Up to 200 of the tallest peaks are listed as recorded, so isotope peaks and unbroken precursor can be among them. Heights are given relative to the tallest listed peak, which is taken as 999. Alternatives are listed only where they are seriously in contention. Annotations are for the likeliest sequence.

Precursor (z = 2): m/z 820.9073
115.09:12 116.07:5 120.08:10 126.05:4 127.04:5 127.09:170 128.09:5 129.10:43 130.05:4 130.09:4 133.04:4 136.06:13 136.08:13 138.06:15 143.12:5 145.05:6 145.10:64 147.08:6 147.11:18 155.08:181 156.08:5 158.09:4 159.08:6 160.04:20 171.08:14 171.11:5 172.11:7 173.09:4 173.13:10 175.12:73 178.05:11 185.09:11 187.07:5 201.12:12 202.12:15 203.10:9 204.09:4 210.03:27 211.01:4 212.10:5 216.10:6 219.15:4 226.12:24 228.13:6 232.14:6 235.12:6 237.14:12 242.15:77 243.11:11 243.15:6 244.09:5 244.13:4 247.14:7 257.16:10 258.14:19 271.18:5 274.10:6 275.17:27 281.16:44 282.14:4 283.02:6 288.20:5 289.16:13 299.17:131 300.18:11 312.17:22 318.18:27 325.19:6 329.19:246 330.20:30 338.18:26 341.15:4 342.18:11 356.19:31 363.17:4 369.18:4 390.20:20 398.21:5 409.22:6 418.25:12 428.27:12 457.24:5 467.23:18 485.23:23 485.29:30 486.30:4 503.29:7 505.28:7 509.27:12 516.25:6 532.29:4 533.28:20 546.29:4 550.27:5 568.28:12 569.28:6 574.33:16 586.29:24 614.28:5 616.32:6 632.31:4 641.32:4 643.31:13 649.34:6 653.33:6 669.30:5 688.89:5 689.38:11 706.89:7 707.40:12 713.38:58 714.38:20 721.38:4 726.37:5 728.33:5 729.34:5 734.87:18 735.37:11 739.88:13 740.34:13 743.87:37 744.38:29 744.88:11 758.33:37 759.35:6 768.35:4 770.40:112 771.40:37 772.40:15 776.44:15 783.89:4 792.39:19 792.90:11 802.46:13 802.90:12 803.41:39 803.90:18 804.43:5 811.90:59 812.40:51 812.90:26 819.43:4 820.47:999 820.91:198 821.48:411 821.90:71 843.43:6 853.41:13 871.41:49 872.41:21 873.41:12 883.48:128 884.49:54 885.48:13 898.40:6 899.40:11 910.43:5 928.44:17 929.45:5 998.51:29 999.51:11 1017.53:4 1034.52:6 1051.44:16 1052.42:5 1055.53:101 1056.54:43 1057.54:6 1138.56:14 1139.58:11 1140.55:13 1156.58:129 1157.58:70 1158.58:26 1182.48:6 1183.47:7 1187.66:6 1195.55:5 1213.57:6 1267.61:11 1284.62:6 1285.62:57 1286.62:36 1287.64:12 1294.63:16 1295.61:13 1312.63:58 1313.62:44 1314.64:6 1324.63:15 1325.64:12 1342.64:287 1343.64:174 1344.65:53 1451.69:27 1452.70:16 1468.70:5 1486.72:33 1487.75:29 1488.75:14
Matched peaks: y1 = 175.12 | y2 = 232.14 | y3 = 329.19 | y4 = 428.27 | y5 = 485.29 | y6 = 616.32 | y7 = 713.38 | y8 = 770.40 | y9 = 883.48 | y10 = 998.51 | y11 = 1055.53 | y12 = 1156.58 | y13 = 1285.62 | y14 = 1342.64 | y16^2 = 792.39 | b2 = 171.08 | b3 = 299.17 | b4 = 356.19 | b5 = 485.23 | b6 = 586.29 | b7 = 643.31 | b8 = 758.33 | b9 = 871.41 | b10 = 928.44 | b14 = 1312.63 | y1-NH3 = 158.09 | y3-NH3 = 312.17 | y12-H2O = 1138.56 | y13-H2O = 1267.61 | y14-H2O = 1324.63 | y16-NH3^2 = 783.89 | b3-H2O = 281.16 | b3-NH3 = 282.14 | b4-H2O = 338.18 | b5-H2O = 467.23 | b6-H2O = 568.28 | b9-H2O = 853.41 | b10-H2O = 910.43 | b13-H2O = 1195.55 | b14-H2O = 1294.63 | a3 = 271.18 | a5 = 457.24 | a14 = 1284.62 | precursor-H2O^2 = 811.90 | precursor^2 = 820.91 | internal GP-CO = 127.09 | internal LG-CO = 143.12 | internal GP = 155.08 | internal TG = 159.08 | internal LG = 171.11 | internal GE = 187.07 | internal P[+15.9949]K = 242.15 | internal TGD = 274.10 | internal GP-CO isotope = 128.09 | internal GP isotope = 156.08 | internal P[+15.9949]K isotope = 243.15 | b3 isotope = 300.18 | y3 isotope = 330.20 | y5 isotope = 486.30 | b6-H2O isotope = 569.28 | y7 isotope = 714.38 | y8 isotope = 771.40 | y8 2nd isotope = 772.40 | y16^2 isotope = 792.90 | precursor-H2O^2 isotope = 812.40 | precursor-H2O^2 2nd isotope = 812.90 | y9 isotope = 884.49 | y9 2nd isotope = 885.48 | b10 isotope = 929.45 | y10 isotope = 999.51 | y11 isotope = 1056.54 | y11 2nd isotope = 1057.54 | y12 isotope = 1157.58 | y12 2nd isotope = 1158.58 | y13 isotope = 1286.62 | b14 isotope = 1313.62 | b14 2nd isotope = 1314.64 | y14-H2O isotope = 1325.64 | y14 isotope = 1343.64 | y14 2nd isotope = 1344.65
Assignment: GP[+15.9949]KGETGDLGPMGVPGR - 0.98
Formula: C68H113N21O24S
Calculated mass: 1639.7988 Da
Precursor error: +0.8 ppm
Bond coverage: 16 of 16
Source protein: Collagen alpha-3(VI) chain (COL6A3, P12111)
Residues: 2168-2184
Organism: Homo sapiens
Order taken from the database: none

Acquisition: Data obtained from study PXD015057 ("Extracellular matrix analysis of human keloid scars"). Source species: Homo sapiens. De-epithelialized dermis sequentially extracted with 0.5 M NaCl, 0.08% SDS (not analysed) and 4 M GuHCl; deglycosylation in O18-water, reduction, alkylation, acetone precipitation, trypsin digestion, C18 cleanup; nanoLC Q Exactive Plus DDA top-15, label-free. The sample: material: dermis (de-epithelialized skin); extract: 0.5 M sodium chloride (loosely bound ECM fraction). Digestion protease: trypsin.